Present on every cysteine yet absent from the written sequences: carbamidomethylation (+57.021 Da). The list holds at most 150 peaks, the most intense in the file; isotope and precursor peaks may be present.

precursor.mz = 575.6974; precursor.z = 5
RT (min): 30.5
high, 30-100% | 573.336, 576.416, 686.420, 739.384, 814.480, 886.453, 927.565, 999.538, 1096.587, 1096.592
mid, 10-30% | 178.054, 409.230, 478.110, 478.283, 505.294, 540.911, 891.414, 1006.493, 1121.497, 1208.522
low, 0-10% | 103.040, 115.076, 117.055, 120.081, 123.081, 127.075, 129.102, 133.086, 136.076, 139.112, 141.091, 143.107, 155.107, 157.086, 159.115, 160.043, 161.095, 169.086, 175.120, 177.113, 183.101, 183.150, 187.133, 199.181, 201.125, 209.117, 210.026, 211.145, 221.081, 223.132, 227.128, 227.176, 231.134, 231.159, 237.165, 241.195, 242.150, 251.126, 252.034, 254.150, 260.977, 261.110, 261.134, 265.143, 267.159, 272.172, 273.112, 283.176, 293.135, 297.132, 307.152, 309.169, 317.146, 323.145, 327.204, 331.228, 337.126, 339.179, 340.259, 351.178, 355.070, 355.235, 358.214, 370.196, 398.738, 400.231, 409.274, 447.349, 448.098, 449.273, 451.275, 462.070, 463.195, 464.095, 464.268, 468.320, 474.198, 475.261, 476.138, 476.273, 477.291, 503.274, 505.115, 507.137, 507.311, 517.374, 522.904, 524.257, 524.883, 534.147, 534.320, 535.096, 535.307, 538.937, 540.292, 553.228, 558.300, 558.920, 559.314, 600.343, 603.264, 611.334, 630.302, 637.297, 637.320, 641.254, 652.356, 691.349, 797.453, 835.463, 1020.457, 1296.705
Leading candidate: ASISTENFRPNFDVSIPLFSKDHPR
Chance of being right: 90%
Other possibilities: none close
Mods: none
Molecular formula: C129H196N36O39
Calculated monoisotopic mass: 2873.4460 Da
Mass error: +1.6 ppm
Share of listed intensity explained: 38%
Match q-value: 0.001
From protein: Exostosin-1 (EXT1, Q16394)
Location: 219-243
Neutral mass: 2873.451 Da
Stretches of unproven order: A1-R9, P10-V14, S15-I16
Identified fragments:
- y1, 175.120
- y2, 272.172
- y3, 409.230
- y4, 524.257
- y5, 652.356
- y6, 739.384
- y6++, 370.196
- y7, 886.453
- y8, 999.538
- y9, 1096.592
- y11, 1296.705
- b9, 1006.493
- b3-H2O, 254.150
- PLF internal, 358.214
- PNFD internal, 474.198
- PLFSK internal, 573.336
- immonium F, 120.081

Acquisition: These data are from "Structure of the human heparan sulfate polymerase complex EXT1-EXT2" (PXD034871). The sample originates from Homo sapiens. The sample: strain: FreeStyle 293-F; material: purified recombinant protein complex (EXT1-EXT2); genotype: co-expression of N-terminally truncated EXT1 and EXT2 (His-tagged, secreted); extract: in-gel trypsin digest. The digest was prepared with trypsin. MS instrument: Q Exactive.